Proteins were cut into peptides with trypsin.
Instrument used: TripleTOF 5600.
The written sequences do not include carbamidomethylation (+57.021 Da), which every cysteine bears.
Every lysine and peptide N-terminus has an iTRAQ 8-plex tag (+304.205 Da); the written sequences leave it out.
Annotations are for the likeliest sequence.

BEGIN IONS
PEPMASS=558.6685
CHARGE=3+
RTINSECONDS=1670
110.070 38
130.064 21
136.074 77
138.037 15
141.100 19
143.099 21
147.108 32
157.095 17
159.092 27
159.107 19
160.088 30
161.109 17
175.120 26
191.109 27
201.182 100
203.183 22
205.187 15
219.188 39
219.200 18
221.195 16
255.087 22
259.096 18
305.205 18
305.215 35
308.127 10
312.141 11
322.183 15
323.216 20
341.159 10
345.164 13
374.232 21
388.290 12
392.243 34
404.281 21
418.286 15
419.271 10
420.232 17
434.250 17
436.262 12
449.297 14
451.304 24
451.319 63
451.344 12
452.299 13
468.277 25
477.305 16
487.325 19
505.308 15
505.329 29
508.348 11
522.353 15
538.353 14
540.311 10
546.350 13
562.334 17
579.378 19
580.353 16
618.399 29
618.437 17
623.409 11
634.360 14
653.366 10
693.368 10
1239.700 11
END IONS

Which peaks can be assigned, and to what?
136.07 [immonium Y]; 305.22 [intact tag]; 392.24 [b1]; 451.32 [y1]; 487.33 [b2-H2O]; 505.33 [b2]; 580.35 [y2]

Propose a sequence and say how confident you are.
SLIIEAYEK
Reliability: probable
Not ruled out: nothing close

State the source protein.
CCR4-NOT transcription complex subunit (Ahy_A02g009473, A0A445EHC9), residues 1107 to 1115 (other genes whose proteins hold it: 1).

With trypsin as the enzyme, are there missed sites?
Missed cleavages: none.

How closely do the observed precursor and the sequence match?
Expected m/z 558.6693; deviation -1.4 ppm.